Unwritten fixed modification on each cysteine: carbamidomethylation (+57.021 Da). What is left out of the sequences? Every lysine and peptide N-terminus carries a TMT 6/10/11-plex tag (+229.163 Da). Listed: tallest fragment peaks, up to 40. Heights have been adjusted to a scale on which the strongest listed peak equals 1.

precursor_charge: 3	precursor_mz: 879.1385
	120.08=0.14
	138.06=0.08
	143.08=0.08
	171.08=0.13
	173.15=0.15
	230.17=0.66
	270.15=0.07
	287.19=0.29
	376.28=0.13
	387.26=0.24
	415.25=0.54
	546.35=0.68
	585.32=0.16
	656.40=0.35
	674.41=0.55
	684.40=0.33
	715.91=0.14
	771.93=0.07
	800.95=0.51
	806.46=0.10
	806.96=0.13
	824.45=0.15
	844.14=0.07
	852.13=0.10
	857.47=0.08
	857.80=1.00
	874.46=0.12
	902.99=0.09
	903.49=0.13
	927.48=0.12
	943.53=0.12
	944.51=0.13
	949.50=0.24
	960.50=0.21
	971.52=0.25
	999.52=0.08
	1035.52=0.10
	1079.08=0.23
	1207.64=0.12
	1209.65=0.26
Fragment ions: 376.28 y1, 546.35 y3, 674.41 y5, 903.49 y7, 960.50 y8, 715.91 y10^2, 800.95 y12^2, 902.99 y14^2, 287.19 b1, 415.25 b2, 585.32 b4, 684.40 b5, 1035.52 b8, 824.45 b7-CH4SO, 971.52 b8-CH4SO, 387.26 a2, 656.40 a5, 857.80 p-CH4SO^3, 143.08 int(P[Oxidation]G-CO), 171.08 int(P[Oxidation]G), 270.15 int(P[Oxidation]GV), 120.08 Imm-F, 230.17 tag ion
Top candidate: GQP[Oxidation]GVM[Oxidation]GFP[Oxidation]GP[Oxidation]KGNDGAP[Oxidation]GK
Certainty: more likely than not, 75%
Other contenders: -

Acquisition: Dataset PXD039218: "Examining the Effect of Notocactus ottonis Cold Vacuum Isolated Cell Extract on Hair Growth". The sample: organism: Mus musculus; material: skin; treatment: vehicle (propylene glycol, ethanol, water); time: 1 week; fraction: 4. The proteins had been digested by trypsin. Setup: Q Exactive, HCD.